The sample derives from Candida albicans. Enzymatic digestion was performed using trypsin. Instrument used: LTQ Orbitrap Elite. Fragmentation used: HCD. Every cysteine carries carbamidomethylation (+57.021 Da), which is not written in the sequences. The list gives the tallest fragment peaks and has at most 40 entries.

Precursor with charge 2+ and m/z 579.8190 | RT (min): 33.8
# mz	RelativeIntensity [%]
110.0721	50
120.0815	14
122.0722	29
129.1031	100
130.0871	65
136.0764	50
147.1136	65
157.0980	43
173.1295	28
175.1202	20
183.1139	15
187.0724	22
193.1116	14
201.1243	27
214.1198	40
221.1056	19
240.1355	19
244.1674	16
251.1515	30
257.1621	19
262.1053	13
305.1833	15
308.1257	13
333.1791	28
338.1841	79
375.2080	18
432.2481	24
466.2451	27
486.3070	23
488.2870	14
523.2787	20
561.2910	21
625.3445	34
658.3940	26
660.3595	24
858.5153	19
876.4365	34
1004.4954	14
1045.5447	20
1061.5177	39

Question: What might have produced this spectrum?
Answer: ISGYIHNNLK
Estimated probability: 99%
Not ruled out: none in contention

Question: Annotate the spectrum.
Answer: 147.11 y1, 488.29 y4, 625.34 y5, 1045.54 y9, 523.28 y9 2+, 201.12 b2, 129.10 y1-H2O, 130.09 y1-NH3, 183.11 b2-H2O, 240.14 b3-H2O, 173.13 a2, 308.13 int(SGY), 110.07 imm H, 136.08 imm Y

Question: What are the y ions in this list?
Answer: y1, y4, y5 and y9.

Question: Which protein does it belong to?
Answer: Flavohemoprotein (YHB1, Q59MV9), residues 237 to 246.

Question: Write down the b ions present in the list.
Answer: b2.

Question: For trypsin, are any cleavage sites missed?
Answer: No missed cleavages.